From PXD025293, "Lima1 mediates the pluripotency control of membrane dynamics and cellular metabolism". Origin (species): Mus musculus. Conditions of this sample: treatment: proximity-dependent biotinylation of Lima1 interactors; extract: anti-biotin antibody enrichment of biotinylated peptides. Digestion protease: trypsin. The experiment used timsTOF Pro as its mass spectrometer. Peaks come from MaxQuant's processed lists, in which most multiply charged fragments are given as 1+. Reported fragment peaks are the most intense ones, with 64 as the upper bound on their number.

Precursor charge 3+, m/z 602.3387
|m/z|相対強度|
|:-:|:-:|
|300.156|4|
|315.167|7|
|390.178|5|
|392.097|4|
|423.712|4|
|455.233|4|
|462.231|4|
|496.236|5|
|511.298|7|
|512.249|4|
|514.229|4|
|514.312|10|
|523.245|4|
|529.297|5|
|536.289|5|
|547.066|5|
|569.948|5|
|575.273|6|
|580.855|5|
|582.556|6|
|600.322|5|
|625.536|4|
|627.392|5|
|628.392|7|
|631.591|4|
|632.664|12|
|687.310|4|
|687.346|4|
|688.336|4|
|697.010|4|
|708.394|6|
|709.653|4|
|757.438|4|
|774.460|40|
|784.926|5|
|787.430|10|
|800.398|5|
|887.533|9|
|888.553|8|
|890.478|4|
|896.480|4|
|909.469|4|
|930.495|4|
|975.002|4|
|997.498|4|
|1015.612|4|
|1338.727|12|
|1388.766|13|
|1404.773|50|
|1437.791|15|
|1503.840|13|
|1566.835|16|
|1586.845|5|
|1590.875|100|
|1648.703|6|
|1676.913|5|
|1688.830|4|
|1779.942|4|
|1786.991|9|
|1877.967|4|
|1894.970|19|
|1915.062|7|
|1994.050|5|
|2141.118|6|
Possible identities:
1. TISVQFNQLFLRPNK | 0.99
Elemental formula: C83H133N23O22
Theoretical neutral mass: 1803.9996 Da
Bond coverage: 8 of 14
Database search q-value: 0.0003
Protein match: Integrator complex subunit 8 (Ints8, Q80V86)
Position in protein: 398-412
Order taken from the database: T1-I2, F6-N7, Q8-L9, R12-K15
Identified fragments: 315.17: internal SVQ, 390.18: internal QFN, 462.23: internal SVQF, 514.31: y4, 529.30: b5, 627.39: y5, 757.44: y6-NH3, 774.46: y6, 787.43: y13-NH3²⁺, 1015.61: y8, 1404.77: y11, 1503.84: y12, 1590.88: y13